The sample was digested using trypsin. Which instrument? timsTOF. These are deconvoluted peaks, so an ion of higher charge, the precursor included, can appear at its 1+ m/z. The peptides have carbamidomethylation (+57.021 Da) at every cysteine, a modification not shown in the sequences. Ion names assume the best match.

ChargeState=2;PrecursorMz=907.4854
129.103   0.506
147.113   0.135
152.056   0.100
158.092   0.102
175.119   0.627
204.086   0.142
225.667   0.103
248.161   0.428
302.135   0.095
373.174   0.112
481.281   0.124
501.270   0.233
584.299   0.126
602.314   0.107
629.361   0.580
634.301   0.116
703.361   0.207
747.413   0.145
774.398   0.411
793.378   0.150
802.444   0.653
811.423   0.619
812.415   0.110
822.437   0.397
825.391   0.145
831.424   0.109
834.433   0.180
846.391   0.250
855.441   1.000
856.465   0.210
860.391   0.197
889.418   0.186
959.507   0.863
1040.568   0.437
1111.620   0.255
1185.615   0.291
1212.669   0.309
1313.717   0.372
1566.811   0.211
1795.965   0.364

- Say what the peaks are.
  147.113 = y1, 248.161 = y2, 629.361 = y6, 855.441 = y8, 1040.568 = y10, 1111.620 = y11, 1212.669 = y12, 1313.717 = y13, 501.270 = b5, 602.314 = b6, 703.361 = b7, 774.398 = b8, 831.424 = b9, 959.507 = b10, 1185.615 = b12, 1566.811 = b16, 834.433 = b17++, 129.103 = y1-H2O, 584.299 = b6-H2O, 302.135 = TEA internal, 373.174 = TEAA internal

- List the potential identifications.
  {"KTEAATTAGKPEPNAVTK": 0.99}

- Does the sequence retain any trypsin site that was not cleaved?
  No cut occurred after K1, so the count is 1.

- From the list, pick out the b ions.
  b5, b6, b7, b8, b9, b10, b12, b16 and b17.

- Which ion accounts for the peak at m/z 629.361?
  The peak at m/z 629.361 is the ion y6, which here means the last 6 residues (PNAVTK), charge 1+.

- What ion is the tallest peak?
  The ion observed at m/z 855.441 is y8. It represents the last 8 residues (PEPNAVTK), charge 1+.